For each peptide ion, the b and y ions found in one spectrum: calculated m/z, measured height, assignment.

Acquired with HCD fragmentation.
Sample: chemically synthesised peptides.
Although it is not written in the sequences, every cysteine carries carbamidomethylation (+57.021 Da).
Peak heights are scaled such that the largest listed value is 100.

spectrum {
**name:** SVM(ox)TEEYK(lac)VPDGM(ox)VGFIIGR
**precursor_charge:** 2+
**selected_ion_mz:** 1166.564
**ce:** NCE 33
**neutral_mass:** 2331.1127
peak_mz	Relative intensity	label
1177.60	100.0	y11
175.12	42.5	y1
232.14	26.0	y2
1276.67	24.4	y12
345.22	20.7	y3
965.52	19.6	y9
662.40	18.9	y6
334.14	15.2	b3
564.23	11.8	b5
1476.79	11.8	y13
435.19	11.4	b4
187.11	10.6	b2
693.28	9.6	b6
458.31	9.2	y4
856.34	8.7	b7
761.47	7.7	y7
1056.46	6.1	b8
605.38	5.5	y5
}

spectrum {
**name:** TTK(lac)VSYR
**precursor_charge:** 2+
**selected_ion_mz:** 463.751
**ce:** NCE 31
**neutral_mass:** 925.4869
peak_mz	Relative intensity	label
175.12	100.0	y1
724.40	95.9	y5
425.21	70.9	y3
524.28	68.1	y4
203.10	22.4	b2
338.18	20.3	y2
825.45	19.6	y6
413.23	13.7	y6^2+
362.70	13.3	y5^2+
403.22	9.9	b3
752.38	2.9	b6
502.29	1.9	b4
}

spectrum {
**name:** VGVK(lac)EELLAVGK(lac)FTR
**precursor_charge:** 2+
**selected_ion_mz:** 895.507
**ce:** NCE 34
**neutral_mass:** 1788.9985
peak_mz	Relative intensity	label
850.48	100.0	y7
1334.73	73.7	y11
963.56	71.0	y8
1205.69	65.8	y10
680.37	60.0	y5
175.12	49.4	y1
779.44	45.8	y6
1076.65	34.0	y9
1534.85	17.9	y12
423.24	9.6	y3
256.17	8.7	b3
714.37	8.4	b6
157.10	7.8	b2
276.17	7.0	y2
623.35	6.6	y4
456.28	6.3	b4
827.45	6.0	b7
585.32	5.0	b5
}

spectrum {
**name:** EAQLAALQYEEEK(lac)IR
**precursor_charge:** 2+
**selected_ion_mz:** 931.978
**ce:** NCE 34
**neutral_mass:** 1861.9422
peak_mz	Relative intensity	label
1350.69	100.0	y10
1421.73	87.6	y11
1279.65	83.0	y9
1166.57	72.0	y8
1038.51	64.8	y7
329.15	43.9	b3
175.12	39.4	y1
875.45	27.8	y6
1534.81	22.8	y12
746.40	20.2	y5
617.36	19.3	y4
488.32	16.4	y3
442.23	16.2	b4
513.27	15.5	b5
584.30	13.4	b6
201.09	13.2	b2
288.20	12.1	y2
}

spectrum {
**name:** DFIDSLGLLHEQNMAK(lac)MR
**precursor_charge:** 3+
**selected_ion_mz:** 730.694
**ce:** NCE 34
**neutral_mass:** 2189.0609
peak_mz	Relative intensity	label
1216.56	100.0	y9
1079.50	93.1	y8
263.10	86.2	b2
608.78	70.2	y9^2+
950.45	54.7	y7
907.95	52.8	y15^2+
175.12	40.9	y1
750.38	40.0	y12^2+
1329.64	38.2	y10
822.40	33.8	y6
850.43	32.6	y14^2+
964.49	31.1	y16^2+
665.32	24.3	y10^2+
577.31	23.0	y4
806.92	14.6	y13^2+
708.35	14.2	y5
721.87	12.7	y11^2+
1499.75	12.0	y12
376.19	10.6	b3
506.28	10.6	y3
306.16	9.9	y2
741.86	5.1	b13^2+
578.25	4.0	b5
491.21	3.7	b4
}

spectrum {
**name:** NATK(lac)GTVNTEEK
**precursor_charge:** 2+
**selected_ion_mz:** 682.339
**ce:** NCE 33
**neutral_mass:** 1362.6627
peak_mz	Relative intensity	label
877.43	100.0	y8
1077.54	40.1	y9
1178.59	26.6	y10
186.09	21.6	b2
620.29	19.9	y5
820.40	15.4	y7
719.36	12.8	y6
276.16	9.9	y2
506.25	9.7	y4
589.80	8.5	y10^2+
287.14	8.0	b3
539.27	7.6	y9^2+
147.11	6.5	y1
405.20	4.9	y3
1249.63	1.8	y11
625.32	1.2	y11^2+
645.32	1.0	b6
544.27	0.7	b5
}

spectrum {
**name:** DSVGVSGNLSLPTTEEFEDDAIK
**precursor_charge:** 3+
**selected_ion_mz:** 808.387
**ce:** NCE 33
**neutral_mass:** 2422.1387
peak_mz	Relative intensity	label
1394.63	100.0	y12
359.16	59.8	b4
837.40	59.2	y7
1196.53	54.4	y10
966.44	43.4	y8
697.82	41.5	y12^2+
690.33	32.8	y6
1095.48	31.2	y9
561.29	30.5	y5
147.11	30.4	y1
1297.58	27.6	y11
203.07	22.9	b2
331.23	22.7	y3
446.26	21.9	y4
458.22	19.1	b5
260.20	15.3	y2
829.41	13.4	b9
302.13	11.5	b3
1594.75	9.9	y14
1507.72	7.6	y13
545.26	7.2	b6
716.32	6.4	b8
916.44	5.5	b10
}

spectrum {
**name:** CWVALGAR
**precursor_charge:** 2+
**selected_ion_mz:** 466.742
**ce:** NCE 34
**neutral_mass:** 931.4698
peak_mz	Relative intensity	label
586.37	100.0	y6
487.30	73.8	y5
175.12	35.7	y1
347.12	22.5	b2
416.26	18.9	y4
772.45	15.2	y7
303.18	12.6	y3
446.19	7.3	b3
}

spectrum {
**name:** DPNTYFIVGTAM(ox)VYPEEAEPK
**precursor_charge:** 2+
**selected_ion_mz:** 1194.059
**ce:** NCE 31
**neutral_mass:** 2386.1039
peak_mz	Relative intensity	label
799.38	100.0	y7
738.31	95.3	b6
851.39	71.9	b7
1437.66	66.8	y13
1536.73	50.9	y14
428.18	50.6	b4
244.17	48.0	y2
962.45	45.4	y8
591.24	34.9	b5
950.46	27.7	b8
327.13	16.7	b3
1208.55	15.4	y10
1649.81	14.6	y15
1061.52	11.9	y9
1796.88	11.8	y16
573.29	11.0	y5
444.25	10.9	y4
1380.64	9.8	y12
1007.48	9.7	b9
1279.59	9.7	y11
213.09	9.0	b2
640.30	8.8	y11^2+
1108.53	8.7	b10
373.21	7.4	y3
147.11	6.2	y1
980.47	5.0	y17^2+
1588.74	4.9	b14
1179.57	3.5	b11
825.41	2.3	y15^2+
1425.67	2.0	b13
898.94	0.4	y16^2+
768.87	0.3	y14^2+
}

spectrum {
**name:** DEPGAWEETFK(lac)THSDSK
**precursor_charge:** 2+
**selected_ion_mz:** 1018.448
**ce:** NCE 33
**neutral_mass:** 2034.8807
peak_mz	Relative intensity	label
896.41	100.0	y15^2+
1380.63	87.1	y11
674.31	87.0	y6
573.26	78.9	y5
1251.59	71.6	y10
436.20	70.3	y4
1122.54	61.9	y9
874.43	56.2	y7
234.14	54.4	y2
1021.49	48.7	y8
1566.71	45.4	y12
349.17	32.1	y3
245.08	30.8	b2
1362.58	29.2	b11
147.11	27.7	y1
399.15	21.9	b4
470.19	18.5	b5
785.31	16.6	b7
783.86	15.1	y12^2+
656.27	13.1	b6
}

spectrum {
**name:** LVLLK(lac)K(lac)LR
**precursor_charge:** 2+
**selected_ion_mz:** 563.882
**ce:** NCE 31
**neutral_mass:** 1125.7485
peak_mz	Relative intensity	label
914.60	100.0	y6
213.16	81.7	b2
688.44	68.0	y4
801.52	58.0	y5
488.32	26.4	y3
326.24	23.1	b3
175.12	21.6	y1
457.81	20.0	y6^2+
401.26	12.7	y5^2+
288.20	11.1	y2
1013.67	8.0	y7
344.72	4.8	y4^2+
839.56	1.3	b6
439.33	1.2	b4
639.44	1.2	b5
507.34	0.6	y7^2+
952.64	0.6	b7
}

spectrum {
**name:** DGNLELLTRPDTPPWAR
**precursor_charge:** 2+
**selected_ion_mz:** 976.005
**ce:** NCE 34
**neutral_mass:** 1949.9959
peak_mz	Relative intensity	label
727.39	100.0	y6
1224.62	91.3	b11
918.49	52.0	y16^2+
175.12	32.2	y1
626.34	25.1	y5
939.47	24.6	y8
287.10	18.4	b3
1109.59	14.6	b10
1325.67	14.4	b12
711.90	13.6	y12^2+
1012.54	10.8	b9
529.23	9.7	b5
642.31	6.0	b6
400.18	5.5	b4
1776.89	5.0	b16
246.16	3.9	y2
655.35	2.8	y11^2+
470.24	2.5	y8^2+
529.29	2.4	y4
760.39	2.4	b14^2+
755.39	2.2	b7
173.06	2.0	b2
1705.85	2.0	b15
832.96	1.5	y14^2+
598.81	1.1	y10^2+
}

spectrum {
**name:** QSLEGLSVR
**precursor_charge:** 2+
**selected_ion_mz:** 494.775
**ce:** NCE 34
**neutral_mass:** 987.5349
peak_mz	Relative intensity	label
175.12	100.0	y1
531.32	32.7	y5
660.37	22.5	y6
773.45	16.2	y7
361.22	10.4	y3
274.19	5.4	y2
860.48	5.0	y8
}